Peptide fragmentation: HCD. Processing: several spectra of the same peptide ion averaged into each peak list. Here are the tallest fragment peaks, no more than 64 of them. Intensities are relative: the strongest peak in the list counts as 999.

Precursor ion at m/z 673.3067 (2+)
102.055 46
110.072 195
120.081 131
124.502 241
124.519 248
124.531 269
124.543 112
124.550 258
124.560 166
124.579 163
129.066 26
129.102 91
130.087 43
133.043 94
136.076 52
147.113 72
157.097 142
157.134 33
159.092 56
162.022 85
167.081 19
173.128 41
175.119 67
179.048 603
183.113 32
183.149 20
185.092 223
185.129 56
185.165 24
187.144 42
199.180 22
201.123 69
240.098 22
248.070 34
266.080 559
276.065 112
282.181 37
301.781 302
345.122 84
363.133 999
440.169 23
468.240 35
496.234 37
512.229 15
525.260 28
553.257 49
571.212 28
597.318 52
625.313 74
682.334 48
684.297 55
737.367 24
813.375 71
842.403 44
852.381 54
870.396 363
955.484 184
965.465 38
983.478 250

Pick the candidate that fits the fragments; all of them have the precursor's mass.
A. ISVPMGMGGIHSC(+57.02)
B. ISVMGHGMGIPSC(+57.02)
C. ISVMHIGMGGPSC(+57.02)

Which one? B, ISVMGHGMGIPSC(+57.02). Ion types: b and y; matched: 3 for A, 9 for B and 5 for C.

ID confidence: secure
Assigned peaks: 179.048 -> y1 | 266.080 -> y2 | 363.133 -> y3 | 201.123 -> b2 | 625.313 -> b6 | 682.334 -> b7 | 813.375 -> b8 | 870.396 -> b9 | 983.478 -> b10 | 248.070 -> y2-H2O | 345.122 -> y3-H2O | 183.113 -> b2-H2O | 282.181 -> b3-H2O | 852.381 -> b9-H2O | 965.465 -> b10-H2O | 173.128 -> a2 | 597.318 -> a6 | 842.403 -> a9 | 955.484 -> a10 | 157.097 -> int PS-CO | 167.081 -> int PS-H2O | 185.092 -> int PS | 110.072 -> Imm-H | 133.043 -> Imm-C(cam)